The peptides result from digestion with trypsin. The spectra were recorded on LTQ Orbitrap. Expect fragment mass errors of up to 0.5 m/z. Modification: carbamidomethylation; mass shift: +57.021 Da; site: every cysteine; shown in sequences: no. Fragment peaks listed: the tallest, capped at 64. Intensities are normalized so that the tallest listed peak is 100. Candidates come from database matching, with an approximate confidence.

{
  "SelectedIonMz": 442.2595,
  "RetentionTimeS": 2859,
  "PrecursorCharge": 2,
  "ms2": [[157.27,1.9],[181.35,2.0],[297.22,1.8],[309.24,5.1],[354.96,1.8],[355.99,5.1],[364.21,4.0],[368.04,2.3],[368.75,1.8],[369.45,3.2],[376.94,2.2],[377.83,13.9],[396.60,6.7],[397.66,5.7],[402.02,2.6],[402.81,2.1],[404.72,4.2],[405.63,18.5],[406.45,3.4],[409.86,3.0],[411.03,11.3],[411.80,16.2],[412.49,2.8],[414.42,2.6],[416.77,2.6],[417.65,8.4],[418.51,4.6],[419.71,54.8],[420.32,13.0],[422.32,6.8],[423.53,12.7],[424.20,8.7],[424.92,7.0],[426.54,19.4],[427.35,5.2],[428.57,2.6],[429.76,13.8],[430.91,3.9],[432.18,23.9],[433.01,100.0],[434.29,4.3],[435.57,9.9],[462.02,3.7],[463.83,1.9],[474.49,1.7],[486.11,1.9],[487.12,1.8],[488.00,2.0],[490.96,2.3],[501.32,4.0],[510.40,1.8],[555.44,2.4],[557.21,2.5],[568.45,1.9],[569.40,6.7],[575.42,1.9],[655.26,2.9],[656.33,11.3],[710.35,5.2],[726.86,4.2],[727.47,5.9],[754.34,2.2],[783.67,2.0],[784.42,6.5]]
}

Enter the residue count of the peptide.
8 residues long.

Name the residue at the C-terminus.
Arginine, i.e. R.

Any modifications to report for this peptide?
Yes, this peptide has a heavy SILAC label on R8.

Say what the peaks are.
y2 at 309.24; y3 at 422.32; y4 at 569.40; y5 at 656.33; y6 at 727.47; y6²⁺ at 364.21; y7 at 784.42; b4-H2O at 297.22; prec-H2O²⁺ at 433.01

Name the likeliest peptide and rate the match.
VGASFLQR(+6.02)
Conf.: secure

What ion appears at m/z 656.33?
m/z 656.33 is assigned as y5, that is, the last 5 residues (SFLQR), charge 1+.